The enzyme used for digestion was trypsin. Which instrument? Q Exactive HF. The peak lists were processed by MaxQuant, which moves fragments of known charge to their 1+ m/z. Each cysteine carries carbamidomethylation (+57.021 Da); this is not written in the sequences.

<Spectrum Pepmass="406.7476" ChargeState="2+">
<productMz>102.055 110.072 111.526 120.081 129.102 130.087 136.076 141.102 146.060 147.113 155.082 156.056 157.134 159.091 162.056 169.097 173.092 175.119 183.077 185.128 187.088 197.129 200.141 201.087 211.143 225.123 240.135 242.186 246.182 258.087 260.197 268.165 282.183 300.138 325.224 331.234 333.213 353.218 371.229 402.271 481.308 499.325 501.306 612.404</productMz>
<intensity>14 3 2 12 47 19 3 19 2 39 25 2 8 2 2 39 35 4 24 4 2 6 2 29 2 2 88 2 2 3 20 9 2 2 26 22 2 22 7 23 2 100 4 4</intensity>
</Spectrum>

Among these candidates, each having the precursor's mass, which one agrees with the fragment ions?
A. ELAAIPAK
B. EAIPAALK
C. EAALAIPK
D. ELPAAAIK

Candidate B.

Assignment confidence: 99%
Fragment ions:
m/z 147.11: y1
m/z 260.20: y2
m/z 331.23: y3
m/z 402.27: y4
m/z 499.33: y5
m/z 612.40: y6
m/z 201.09: b2
m/z 129.10: y1-H2O
m/z 130.09: y1-NH3
m/z 242.19: y2-H2O
m/z 183.08: b2-H2O
m/z 102.06: a1
m/z 173.09: a2
m/z 141.10: internal PA-CO
m/z 157.13: internal AI-CO
m/z 169.10: internal PA
m/z 185.13: internal AI
m/z 211.14: internal IP
m/z 240.14: internal PAA
m/z 282.18: internal AIP
m/z 353.22: internal AIPA